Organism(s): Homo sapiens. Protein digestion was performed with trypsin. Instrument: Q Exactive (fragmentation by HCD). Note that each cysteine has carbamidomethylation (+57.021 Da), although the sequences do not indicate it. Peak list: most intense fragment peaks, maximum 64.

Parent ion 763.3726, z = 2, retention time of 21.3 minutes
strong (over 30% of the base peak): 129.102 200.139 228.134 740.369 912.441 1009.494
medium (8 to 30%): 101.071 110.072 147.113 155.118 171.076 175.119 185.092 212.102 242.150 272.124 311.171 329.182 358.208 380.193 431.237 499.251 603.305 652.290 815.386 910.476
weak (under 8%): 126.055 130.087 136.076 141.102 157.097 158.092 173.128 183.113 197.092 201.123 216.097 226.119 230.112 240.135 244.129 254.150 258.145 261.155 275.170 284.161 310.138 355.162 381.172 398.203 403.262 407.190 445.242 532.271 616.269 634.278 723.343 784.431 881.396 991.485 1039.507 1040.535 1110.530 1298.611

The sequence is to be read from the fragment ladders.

The 2+ precursor ion, m/z 763.3726, has neutral mass 1524.731 Da.

y ladder (C-terminus first), start = water + proton (19.018):
y1 147.113: +128.095 = K
y ion 261.155: +114.042 = perhaps N, or G + G
y ion 358.208: +97.053 = P
y ion 445.242: +87.034 = S
y ion 532.271: +87.029 = S
y ion 603.305: +71.034 = A
y ion 815.386: +212.081 = perhaps D + P (order unknown)
y ion 912.441: +97.055 = P
y ion 1009.494: +97.053 = P
y ion 1110.530: +101.036 = T
y ion 1298.611: +188.081 = perhaps G + M, or S + T (order unknown)
Subtracting the last y ion from MH+: 227.13 = perhaps A + R, or L/I + N, or Q + V (order unknown)

b ladder from the N-terminus, baseline proton = 1.007:
b2 228.134: +227.127 = perhaps A + R, or L/I + N, or Q + V (order unknown)
b3 329.182: +101.048 = T

From b 329.182, y 1110.530 and the neutral mass: 87.03 = S

The steps fix {227.127}TSTPP{212.081}ASSP{114.042}K, where a mass stands for residues that they leave open.

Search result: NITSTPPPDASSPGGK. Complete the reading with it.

227.127: NI, 227.127 by calculation
212.081: PD, 212.080 by calculation
114.042: GG, 114.043 by calculation
The whole peptide comes to 1524.742 Da, against 1524.731 measured.

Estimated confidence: 90%
Fragment assignments:
147.113: y(1)
261.155: y(3)
358.208: y(4)
445.242: y(5)
532.271: y(6)
603.305: y(7)
815.386: y(9)
912.441: y(10)
1009.494: y(11)
1110.530: y(12)
1298.611: y(14)
228.134: b(2)
329.182: b(3)
129.102: y(1)-H2O
130.087: y(1)-NH3
244.129: y(3)-NH3
991.485: y(11)-H2O
311.171: b(3)-H2O
398.203: b(4)-H2O
499.251: b(5)-H2O
200.139: a(2)
157.097: internal-SP-CO
185.092: internal-SP
212.102: internal-PGG
272.124: internal-SSP
310.138: internal-PPD
407.190: internal-PPPD